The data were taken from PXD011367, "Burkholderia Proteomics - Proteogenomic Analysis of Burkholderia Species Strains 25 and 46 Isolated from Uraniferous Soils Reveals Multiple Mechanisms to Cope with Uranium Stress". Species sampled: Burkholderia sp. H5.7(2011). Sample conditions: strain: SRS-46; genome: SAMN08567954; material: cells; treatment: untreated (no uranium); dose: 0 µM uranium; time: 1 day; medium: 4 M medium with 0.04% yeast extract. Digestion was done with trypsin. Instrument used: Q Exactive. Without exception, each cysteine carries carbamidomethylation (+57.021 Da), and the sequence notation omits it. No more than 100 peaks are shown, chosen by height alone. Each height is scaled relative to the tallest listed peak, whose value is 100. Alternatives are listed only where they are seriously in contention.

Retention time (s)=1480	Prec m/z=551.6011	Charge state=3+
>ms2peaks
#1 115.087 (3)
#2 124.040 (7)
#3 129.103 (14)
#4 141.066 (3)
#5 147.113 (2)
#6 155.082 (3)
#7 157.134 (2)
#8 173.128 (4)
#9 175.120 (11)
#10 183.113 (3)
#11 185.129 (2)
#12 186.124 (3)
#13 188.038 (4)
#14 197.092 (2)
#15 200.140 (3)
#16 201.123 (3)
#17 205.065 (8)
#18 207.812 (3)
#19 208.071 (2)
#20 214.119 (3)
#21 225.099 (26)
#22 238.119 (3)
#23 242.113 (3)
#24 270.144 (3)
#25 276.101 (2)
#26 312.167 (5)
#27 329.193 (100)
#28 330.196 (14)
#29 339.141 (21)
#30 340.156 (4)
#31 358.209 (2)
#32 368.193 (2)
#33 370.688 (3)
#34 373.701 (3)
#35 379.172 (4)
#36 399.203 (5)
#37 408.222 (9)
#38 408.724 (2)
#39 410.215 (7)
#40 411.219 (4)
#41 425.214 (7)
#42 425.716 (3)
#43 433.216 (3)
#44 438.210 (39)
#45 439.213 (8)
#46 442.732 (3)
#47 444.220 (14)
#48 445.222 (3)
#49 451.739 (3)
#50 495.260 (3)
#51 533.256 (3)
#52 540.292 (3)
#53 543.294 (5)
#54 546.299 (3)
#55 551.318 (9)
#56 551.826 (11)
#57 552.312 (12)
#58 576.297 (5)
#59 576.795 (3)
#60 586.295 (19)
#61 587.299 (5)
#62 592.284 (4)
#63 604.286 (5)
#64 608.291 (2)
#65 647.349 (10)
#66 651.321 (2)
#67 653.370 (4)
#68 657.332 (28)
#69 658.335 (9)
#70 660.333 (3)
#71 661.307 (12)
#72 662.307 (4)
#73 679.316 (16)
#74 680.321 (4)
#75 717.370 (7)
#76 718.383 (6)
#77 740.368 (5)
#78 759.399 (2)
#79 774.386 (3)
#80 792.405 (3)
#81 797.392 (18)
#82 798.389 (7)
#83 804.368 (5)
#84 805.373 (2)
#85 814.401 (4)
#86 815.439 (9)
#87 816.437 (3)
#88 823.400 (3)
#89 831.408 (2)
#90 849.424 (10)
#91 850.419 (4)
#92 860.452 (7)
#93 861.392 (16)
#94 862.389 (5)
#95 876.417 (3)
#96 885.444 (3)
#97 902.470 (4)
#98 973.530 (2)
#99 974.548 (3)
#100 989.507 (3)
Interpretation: no reliable match
Precursor neutral mass: 1651.781 Da